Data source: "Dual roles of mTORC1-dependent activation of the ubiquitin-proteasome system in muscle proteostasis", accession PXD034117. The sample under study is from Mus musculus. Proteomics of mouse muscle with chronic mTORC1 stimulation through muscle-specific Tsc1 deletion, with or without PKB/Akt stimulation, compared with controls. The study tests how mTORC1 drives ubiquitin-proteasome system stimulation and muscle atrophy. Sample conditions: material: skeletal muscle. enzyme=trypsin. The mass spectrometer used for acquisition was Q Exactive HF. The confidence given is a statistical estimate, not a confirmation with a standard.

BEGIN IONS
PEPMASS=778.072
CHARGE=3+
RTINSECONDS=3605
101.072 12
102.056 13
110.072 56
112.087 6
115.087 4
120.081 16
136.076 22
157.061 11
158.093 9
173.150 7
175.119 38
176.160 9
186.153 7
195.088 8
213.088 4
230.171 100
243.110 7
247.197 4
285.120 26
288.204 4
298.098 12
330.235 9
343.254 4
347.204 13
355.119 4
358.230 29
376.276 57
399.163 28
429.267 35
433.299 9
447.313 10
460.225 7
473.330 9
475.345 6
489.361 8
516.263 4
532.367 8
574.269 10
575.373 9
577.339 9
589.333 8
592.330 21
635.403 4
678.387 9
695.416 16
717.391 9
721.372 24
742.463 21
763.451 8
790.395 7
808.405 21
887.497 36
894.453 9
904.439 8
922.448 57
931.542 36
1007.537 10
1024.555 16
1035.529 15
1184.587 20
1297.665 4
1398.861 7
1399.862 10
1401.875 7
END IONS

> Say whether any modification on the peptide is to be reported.
Yes. To be listed: a TMT 6/10/11-plex tag on the N-terminus and carbamidomethylation on C9.

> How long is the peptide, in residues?
18 residues.

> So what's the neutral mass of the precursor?
Taking the proton mass 1.00728 off the m/z and then multiplying by 3 gives 2331.194 Da.

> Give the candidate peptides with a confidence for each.
(tmt)-QAYESNLIC(cam)HGLQLEATR
Confidence in the match: very high
Other contenders: none in contention

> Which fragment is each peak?
immonium Q (101.072), immonium E (102.056), immonium H (110.072), immonium R-NH3 (112.087), immonium Y (136.076), y1-NH3+ (158.093), y1+ (175.119), int HG (195.088), whole tag (230.171), int C(cam)H (298.098), a1+ (330.235), y3+ (347.204), int C(cam)HG (355.119), b1+ (358.230), b2+ (429.267), y5+ (589.333), b3+ (592.330), y6+ (717.391), b4+ (721.372), b5-H2O+ (790.395), b5+ (808.405), y8+ (887.497), a6+ (894.453), b6-H2O+ (904.439), b6+ (922.448), y9-NH3+ (1007.537), y9+ (1024.555), b7+ (1035.529), y10+ (1184.587), y11+ (1297.665)

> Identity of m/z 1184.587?
Ion y10+ is the peak at m/z 1184.587: the last 10 residues (CHGLQLEATR), charge 1+.

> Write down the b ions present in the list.
b1, b2, b3, b4, b5, b6 and b7.